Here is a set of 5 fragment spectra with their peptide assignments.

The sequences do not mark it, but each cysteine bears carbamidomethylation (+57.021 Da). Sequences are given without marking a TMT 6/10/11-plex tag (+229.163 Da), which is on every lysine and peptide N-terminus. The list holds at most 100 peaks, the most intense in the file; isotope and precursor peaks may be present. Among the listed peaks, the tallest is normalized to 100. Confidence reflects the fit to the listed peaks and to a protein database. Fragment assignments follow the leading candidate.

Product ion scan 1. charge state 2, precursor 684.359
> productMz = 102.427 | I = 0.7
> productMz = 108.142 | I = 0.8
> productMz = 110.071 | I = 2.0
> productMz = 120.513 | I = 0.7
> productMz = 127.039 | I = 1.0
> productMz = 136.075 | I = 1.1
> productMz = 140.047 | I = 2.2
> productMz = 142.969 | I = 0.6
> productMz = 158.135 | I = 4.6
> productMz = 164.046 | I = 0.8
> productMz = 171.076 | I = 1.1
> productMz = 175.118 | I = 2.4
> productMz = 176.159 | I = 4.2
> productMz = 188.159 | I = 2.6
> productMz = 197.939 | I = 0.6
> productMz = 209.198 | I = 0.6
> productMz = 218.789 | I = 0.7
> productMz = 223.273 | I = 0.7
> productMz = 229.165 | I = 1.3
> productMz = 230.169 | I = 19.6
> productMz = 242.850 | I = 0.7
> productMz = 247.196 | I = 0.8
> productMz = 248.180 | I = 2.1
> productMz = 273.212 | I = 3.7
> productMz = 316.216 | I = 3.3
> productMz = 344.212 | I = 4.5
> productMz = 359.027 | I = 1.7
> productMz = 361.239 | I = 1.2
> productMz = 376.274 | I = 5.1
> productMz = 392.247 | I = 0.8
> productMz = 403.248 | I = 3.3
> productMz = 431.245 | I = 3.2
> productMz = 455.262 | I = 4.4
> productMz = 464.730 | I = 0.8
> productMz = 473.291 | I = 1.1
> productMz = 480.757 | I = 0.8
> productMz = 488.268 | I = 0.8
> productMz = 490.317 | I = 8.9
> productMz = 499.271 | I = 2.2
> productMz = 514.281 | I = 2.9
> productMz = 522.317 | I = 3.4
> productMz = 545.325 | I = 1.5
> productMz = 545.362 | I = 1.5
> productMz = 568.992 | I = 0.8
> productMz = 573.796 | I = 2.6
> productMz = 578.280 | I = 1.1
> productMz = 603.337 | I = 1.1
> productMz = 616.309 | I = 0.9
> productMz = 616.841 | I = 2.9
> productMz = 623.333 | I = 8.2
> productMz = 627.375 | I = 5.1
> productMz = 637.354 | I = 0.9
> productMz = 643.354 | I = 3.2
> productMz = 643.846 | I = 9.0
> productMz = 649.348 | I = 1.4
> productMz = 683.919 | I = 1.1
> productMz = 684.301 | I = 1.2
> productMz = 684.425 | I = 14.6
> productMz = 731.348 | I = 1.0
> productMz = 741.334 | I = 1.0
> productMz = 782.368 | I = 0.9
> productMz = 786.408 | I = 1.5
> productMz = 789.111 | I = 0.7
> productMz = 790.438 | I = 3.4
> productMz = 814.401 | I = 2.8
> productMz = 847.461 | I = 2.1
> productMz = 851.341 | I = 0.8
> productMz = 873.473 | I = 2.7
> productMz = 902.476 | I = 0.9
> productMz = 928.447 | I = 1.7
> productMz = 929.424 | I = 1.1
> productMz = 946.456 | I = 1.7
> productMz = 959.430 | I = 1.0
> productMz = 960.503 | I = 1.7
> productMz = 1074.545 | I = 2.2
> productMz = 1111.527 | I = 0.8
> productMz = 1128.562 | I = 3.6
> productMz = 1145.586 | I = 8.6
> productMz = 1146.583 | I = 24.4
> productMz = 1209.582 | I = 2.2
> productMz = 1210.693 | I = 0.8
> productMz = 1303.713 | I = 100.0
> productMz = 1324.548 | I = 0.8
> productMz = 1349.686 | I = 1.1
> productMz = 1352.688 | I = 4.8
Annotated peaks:
cleaved tag	230.169
y2	490.317
y3	627.375
y1	376.274
b1	344.212
y4	790.438
a1	316.216
a2	403.248
b2	431.245
b3-CH4SO	514.281
b5-CH4SO	814.401
y5-CH4SO	873.473
Imm-H	110.071
b6-CH4SO	928.447
y6-CH4SO	960.503
Imm-Y	136.075
b3	578.280
y2-NH3	473.291
b4	741.334
Shortlist:
1. NSM[Oxidation]YHNK: 90%

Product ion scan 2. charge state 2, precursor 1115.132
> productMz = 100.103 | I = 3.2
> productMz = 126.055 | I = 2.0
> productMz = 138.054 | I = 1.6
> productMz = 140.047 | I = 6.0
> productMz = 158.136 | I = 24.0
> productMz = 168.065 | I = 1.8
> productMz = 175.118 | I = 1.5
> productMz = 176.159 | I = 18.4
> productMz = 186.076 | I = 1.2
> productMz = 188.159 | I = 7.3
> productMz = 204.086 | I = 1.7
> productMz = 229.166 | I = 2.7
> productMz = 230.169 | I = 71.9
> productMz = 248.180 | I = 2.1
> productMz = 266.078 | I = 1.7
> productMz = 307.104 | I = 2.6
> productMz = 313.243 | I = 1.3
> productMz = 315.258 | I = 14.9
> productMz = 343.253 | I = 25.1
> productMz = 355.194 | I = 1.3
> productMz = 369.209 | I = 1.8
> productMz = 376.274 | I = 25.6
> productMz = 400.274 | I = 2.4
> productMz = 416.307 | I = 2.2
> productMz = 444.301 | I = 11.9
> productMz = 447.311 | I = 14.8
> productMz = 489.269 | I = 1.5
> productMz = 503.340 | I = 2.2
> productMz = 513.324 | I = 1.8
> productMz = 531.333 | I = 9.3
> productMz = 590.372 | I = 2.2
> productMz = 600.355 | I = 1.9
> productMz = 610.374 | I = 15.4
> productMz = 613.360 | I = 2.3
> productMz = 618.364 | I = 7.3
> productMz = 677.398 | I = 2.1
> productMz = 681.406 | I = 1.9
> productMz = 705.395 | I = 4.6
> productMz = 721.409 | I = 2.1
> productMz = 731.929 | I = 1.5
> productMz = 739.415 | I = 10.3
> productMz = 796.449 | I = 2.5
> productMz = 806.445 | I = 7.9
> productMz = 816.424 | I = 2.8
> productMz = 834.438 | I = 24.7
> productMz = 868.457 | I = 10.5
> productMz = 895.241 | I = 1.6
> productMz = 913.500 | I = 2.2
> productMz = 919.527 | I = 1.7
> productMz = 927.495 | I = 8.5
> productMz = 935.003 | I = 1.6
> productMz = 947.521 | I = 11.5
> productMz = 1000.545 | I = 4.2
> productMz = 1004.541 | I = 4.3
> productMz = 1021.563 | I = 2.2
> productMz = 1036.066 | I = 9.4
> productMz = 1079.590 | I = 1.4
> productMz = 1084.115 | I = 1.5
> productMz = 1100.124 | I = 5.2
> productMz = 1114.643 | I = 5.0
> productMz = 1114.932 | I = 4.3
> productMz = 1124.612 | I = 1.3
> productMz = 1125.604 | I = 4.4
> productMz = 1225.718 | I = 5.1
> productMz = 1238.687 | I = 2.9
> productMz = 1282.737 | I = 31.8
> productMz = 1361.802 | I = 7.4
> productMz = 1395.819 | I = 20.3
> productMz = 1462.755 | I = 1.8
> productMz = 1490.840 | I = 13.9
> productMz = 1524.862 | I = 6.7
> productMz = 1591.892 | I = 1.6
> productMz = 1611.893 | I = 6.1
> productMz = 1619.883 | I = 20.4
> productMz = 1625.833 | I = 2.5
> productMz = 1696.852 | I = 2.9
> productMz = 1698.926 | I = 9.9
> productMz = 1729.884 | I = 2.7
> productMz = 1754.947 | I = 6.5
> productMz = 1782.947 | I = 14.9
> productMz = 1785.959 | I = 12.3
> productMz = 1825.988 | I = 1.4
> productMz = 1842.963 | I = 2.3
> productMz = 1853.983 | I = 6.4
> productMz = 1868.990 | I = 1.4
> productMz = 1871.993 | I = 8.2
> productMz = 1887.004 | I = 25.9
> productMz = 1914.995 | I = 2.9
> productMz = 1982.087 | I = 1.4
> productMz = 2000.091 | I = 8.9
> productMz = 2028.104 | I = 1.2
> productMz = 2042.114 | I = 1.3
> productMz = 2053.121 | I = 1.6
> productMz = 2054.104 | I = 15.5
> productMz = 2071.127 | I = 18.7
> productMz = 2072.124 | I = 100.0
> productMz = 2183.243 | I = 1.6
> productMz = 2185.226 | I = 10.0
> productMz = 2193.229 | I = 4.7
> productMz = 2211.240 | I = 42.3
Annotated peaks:
cleaved tag	230.169
y7	1282.737
y13	1887.004
y1	376.274
b1	343.253
b6	834.438
b11	1619.883
y8	1395.819
y3	610.374
a1	315.258
b12	1782.947
y2	447.311
b10	1490.840
y12	1785.959
b2	444.301
b7	947.521
y5	868.457
y4	739.415
y11	1698.926
b3	531.333
b13 2+	927.495
y10 2+	806.445
b9	1361.802
b4	618.364
y9	1524.862
a12	1754.947
b13	1853.983
y10	1611.893
y6	1225.718
b5	705.395
b8	1004.541
b6-H2O	816.424
a3	503.340
a4	590.372
a2	416.307
a5	677.398
y4-H2O	721.409
b9 2+	681.406
b4-H2O	600.355
b3-H2O	513.324
a7	919.527
y13-H2O 2+	935.003
a11	1591.892
a13	1825.988
y13-H2O	1868.990
Shortlist:
1. LTSSSEIGKEEYAK: 99%

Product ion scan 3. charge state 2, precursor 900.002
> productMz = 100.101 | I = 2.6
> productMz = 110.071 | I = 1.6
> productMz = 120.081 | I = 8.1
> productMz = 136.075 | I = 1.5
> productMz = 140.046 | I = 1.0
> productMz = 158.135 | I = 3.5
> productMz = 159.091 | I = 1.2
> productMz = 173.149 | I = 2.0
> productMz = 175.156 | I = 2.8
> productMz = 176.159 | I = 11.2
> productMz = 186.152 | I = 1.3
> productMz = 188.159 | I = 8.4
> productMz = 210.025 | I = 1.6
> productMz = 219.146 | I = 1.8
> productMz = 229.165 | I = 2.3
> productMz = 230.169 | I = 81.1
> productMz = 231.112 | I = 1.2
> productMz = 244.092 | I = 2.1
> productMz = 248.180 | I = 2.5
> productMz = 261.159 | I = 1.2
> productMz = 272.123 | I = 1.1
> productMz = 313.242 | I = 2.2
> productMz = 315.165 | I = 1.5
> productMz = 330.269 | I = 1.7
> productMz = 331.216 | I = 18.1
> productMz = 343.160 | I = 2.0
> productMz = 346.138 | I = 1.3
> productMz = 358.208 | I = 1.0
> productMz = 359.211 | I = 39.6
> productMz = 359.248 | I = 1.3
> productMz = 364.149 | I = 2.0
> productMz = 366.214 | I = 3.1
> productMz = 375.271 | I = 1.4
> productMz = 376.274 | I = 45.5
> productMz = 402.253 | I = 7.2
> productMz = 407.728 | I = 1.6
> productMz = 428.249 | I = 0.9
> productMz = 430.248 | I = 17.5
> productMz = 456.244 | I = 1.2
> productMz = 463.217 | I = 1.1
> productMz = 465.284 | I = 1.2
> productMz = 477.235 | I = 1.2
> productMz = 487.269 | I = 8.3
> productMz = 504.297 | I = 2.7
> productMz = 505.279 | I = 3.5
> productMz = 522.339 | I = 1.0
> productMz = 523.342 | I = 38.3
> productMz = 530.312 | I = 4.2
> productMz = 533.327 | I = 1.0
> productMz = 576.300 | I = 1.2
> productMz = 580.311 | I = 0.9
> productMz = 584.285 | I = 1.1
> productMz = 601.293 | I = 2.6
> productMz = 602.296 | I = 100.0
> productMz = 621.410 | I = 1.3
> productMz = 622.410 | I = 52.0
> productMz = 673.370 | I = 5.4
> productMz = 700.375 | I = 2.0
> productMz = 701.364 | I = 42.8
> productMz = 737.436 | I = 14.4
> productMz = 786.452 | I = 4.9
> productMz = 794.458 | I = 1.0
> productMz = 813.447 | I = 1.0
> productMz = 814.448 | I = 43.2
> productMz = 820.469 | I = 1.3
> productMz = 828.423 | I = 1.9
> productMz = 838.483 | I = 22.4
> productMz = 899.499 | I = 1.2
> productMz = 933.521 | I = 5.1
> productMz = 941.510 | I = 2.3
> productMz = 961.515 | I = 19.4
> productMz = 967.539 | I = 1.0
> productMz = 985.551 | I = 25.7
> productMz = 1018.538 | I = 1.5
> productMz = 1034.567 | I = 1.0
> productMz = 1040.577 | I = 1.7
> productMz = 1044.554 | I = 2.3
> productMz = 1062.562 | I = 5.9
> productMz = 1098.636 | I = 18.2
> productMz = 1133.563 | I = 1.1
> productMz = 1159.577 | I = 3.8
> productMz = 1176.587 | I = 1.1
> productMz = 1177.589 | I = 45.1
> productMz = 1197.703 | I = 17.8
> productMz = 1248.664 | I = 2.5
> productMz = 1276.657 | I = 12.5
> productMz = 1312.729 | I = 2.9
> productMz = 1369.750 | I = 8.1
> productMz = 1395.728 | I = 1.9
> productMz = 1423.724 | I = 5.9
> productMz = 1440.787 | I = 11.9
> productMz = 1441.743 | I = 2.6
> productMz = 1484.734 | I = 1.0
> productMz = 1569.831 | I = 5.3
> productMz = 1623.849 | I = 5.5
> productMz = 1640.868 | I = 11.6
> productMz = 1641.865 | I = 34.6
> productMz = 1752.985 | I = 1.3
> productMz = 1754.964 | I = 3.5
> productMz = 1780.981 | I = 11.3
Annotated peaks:
b4	602.296
cleaved tag	230.169
y3	622.410
y1	376.274
b9	1177.589
b6	814.448
b5	701.364
b1	359.211
y2	523.342
y6	985.551
y5	838.483
b7	961.515
y7	1098.636
a1	331.216
y8	1197.703
b2	430.248
y4	737.436
b10	1276.657
y11	1440.787
b3	487.269
Imm-F	120.081
y10	1369.750
a2	402.253
b11	1423.724
b8	1062.562
a5	673.370
a7	933.521
a6	786.452
b9-H2O	1159.577
y9	1312.729
a10	1248.664
b8-H2O	1044.554
int. AGD	244.092
int. FTD	364.149
int. AGDV	343.160
a11	1395.728
int. FTD-H2O	346.138
y1-NH3	359.248
y5-H2O	820.469
int. LFTD	477.235
int. LF	261.159
int. FTDV	463.217
b4-H2O	584.285
int. GDV	272.123
y6-H2O	967.539
a8	1034.567
Shortlist:
1. EAGDVLFTDVFK: 99%

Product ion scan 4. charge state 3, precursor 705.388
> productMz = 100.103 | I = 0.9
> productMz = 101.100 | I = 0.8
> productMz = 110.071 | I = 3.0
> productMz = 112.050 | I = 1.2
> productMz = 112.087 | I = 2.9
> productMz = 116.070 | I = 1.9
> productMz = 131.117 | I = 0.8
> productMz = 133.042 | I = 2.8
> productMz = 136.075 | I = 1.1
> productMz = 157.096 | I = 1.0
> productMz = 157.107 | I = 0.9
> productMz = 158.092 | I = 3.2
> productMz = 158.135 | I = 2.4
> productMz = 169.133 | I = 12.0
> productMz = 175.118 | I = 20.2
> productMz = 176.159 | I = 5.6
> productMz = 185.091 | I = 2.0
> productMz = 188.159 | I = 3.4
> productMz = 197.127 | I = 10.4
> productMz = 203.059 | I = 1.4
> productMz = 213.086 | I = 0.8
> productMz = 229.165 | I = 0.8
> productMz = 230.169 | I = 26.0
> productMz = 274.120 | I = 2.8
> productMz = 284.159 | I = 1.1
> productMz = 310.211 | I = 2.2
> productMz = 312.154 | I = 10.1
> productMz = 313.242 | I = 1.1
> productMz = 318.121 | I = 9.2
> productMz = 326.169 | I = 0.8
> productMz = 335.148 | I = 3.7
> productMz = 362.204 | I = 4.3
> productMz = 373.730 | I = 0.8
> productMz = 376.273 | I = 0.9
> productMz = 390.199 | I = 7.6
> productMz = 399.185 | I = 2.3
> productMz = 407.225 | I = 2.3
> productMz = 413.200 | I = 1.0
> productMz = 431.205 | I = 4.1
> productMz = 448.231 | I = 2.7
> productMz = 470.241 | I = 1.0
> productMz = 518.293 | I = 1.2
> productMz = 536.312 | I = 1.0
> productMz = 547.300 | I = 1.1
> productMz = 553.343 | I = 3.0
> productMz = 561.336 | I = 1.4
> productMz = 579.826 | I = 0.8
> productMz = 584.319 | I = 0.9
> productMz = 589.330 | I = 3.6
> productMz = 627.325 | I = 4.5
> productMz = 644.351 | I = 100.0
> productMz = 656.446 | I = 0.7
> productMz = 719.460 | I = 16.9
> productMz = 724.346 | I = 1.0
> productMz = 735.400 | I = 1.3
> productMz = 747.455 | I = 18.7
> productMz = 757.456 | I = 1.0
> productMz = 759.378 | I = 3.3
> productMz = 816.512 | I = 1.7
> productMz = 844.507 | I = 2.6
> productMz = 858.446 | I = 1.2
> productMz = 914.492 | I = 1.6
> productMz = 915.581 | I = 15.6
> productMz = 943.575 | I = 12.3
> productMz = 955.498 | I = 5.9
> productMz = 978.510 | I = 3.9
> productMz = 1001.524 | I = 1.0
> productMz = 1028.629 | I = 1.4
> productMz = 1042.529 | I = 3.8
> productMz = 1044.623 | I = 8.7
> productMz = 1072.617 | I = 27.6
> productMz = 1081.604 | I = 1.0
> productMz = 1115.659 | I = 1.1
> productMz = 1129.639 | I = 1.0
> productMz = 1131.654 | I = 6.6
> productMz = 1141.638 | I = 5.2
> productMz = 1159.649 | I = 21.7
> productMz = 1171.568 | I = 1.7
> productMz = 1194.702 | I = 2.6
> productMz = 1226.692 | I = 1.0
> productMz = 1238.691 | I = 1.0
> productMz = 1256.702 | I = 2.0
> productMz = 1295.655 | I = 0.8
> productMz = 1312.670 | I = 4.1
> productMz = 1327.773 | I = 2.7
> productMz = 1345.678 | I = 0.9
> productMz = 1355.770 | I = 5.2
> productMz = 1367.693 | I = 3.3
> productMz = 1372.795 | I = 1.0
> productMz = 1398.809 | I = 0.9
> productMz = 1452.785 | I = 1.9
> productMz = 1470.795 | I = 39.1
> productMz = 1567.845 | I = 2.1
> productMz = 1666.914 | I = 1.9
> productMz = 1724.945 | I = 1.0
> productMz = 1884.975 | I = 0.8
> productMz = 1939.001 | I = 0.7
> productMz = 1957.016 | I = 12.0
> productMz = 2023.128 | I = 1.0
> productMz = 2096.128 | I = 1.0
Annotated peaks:
y5	644.351
b9	1470.795
b5	1072.617
cleaved tag	230.169
b6	1159.649
y1	175.118
b2	747.455
a2	719.460
a4	915.581
b4	943.575
int. PV-CO	169.133
int. PV	197.127
int. PVD	312.154
y2-NH3	318.121
a5	1044.623
b1	390.199
a6	1131.654
y8	955.498
b8	1355.770
b6-H2O	1141.638
y5-NH3	627.325
a1	362.204
y3-NH3	431.205
y9	1042.529
y2	335.148
y12	1367.693
y6	759.378
y1-NH3	158.092
Imm-R-NH3	112.087
int. IC	274.120
Imm-C(cam)	133.042
a8	1327.773
y3	448.231
b3	844.507
int. SPVD	399.185
int. PVI	310.211
b10	1567.845
b7	1256.702
int. SP	185.091
b11	1666.914
b9-H2O	1452.785
y10	1171.568
a3	816.512
y7	858.446
y4	547.300
int. SPV	284.159
int. SP-CO	157.096
b7-H2O	1238.691
int. PVES	413.200
int. PVIC	470.241
y13	1724.945
y1-H2O	157.107
int. PVE	326.169
int. DP	213.086
Shortlist:
1. CKPVESPVDPVICR: 99%

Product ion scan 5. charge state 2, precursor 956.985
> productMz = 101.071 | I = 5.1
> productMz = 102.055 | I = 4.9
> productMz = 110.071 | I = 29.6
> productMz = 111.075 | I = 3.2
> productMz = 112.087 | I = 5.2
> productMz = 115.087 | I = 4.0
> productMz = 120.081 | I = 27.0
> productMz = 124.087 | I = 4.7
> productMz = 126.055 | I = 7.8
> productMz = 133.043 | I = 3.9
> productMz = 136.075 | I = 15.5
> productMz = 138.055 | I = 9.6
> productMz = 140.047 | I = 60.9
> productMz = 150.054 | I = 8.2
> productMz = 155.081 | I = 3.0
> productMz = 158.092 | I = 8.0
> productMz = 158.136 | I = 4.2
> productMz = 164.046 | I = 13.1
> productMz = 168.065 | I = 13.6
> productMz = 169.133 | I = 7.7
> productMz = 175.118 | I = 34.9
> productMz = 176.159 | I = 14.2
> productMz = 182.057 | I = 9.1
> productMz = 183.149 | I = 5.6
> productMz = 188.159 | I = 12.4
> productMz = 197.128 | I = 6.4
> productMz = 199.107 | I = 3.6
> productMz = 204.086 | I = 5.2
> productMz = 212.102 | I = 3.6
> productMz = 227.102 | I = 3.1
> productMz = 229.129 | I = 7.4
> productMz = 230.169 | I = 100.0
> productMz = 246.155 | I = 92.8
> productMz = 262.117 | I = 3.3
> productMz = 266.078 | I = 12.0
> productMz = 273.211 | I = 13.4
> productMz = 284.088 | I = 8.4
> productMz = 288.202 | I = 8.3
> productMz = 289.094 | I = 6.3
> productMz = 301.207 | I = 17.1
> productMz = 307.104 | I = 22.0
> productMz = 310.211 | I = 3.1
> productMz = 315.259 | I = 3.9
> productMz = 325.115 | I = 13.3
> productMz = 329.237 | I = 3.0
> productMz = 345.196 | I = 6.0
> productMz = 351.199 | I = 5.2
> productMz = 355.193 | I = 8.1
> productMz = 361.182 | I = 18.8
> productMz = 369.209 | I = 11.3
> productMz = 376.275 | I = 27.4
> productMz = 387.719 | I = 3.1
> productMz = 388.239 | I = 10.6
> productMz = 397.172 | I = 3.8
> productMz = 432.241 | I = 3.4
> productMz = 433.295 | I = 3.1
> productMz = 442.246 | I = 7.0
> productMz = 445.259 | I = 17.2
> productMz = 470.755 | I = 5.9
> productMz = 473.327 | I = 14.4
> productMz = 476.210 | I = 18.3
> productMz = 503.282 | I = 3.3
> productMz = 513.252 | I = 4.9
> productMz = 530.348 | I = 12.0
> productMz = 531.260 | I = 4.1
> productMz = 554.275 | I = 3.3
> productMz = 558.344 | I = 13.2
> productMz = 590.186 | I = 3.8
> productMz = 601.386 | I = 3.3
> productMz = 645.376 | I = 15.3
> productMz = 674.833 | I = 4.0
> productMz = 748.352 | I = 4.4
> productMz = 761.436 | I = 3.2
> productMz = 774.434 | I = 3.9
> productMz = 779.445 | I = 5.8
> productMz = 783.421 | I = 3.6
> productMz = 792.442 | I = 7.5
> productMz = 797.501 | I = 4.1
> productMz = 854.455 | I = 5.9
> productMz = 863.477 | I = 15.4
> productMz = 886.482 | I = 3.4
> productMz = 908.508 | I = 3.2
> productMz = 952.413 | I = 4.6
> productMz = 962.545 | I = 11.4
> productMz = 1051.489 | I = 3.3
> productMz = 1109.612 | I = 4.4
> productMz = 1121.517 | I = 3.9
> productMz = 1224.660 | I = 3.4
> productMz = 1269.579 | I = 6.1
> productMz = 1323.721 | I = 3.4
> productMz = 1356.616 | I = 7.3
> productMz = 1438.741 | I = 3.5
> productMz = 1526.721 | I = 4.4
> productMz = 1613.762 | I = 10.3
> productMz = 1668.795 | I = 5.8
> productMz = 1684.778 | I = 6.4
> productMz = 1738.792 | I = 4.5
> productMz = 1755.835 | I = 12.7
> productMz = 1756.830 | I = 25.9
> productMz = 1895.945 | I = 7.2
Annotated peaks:
cleaved tag	230.169
y2	246.155
y1	175.118
Imm-F	120.081
y3	361.182
y4	476.210
b3	445.259
b1	301.207
b7	863.477
b5	645.376
a1	273.211
b4	558.344
a4	530.348
b8	962.545
b2	388.239
y1-NH3	158.092
b6	792.442
y2-NH3	229.129
Imm-R-NH3	112.087
b9	1109.612
b6-H2O	774.434
y10	1121.517
Shortlist:
1. ASGISFAVFNVDDDAR: 99%

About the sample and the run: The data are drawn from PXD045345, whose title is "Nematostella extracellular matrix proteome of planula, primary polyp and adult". Taxon: Nematostella vectensis. Proteins were subjected to digestion with trypsin. Acquisition instrument: Q Exactive.